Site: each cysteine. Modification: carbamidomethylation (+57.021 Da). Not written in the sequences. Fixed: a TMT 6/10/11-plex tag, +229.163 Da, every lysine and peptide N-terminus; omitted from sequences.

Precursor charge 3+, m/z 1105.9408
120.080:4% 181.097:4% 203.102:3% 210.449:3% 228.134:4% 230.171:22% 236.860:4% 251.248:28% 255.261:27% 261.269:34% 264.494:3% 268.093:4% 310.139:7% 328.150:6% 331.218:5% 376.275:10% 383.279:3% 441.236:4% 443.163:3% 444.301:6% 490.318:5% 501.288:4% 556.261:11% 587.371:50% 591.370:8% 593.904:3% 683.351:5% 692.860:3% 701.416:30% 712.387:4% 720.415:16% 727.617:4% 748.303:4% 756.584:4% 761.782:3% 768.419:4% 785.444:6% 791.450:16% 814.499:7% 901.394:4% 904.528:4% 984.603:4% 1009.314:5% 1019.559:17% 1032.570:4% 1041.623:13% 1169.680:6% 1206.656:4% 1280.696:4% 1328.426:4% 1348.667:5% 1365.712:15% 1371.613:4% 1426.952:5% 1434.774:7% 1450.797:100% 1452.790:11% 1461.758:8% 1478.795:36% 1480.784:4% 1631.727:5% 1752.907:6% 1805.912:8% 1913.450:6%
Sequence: GLNRDQFTFGIPTELDIGAGGLINPNK [high]
Calculated monoisotopic mass: 3314.8029 Da
Explained intensity: 53%
Backbone bonds with an ion: 11 of 26
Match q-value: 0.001
Observed mass: 3314.801 Da
Fragment ions: y1 (376.275), y2 (490.318), y3 (587.371), y4 (701.416), y5 (814.499), y7 (984.603), y8 (1041.623), y10 (1169.680), b5 (785.444), b10 (1365.712), b11 (1478.795), b5-17 (768.419), b11-17 (1461.758), a11 (1450.797), internal GGL (228.134), internal PTE-18 (310.139), internal PTE (328.150), internal IPTE (441.236), internal PTELD (556.261), immonium F (120.080), cleaved tag (230.171)

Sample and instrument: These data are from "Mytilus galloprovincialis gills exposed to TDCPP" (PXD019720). Material from Mytilus galloprovincialis was analysed. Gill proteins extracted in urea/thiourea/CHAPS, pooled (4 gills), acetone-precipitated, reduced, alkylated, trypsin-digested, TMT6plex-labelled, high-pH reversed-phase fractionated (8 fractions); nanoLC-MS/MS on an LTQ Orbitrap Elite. The peptides result from digestion with trypsin. Acquisition was done on LTQ Orbitrap Elite.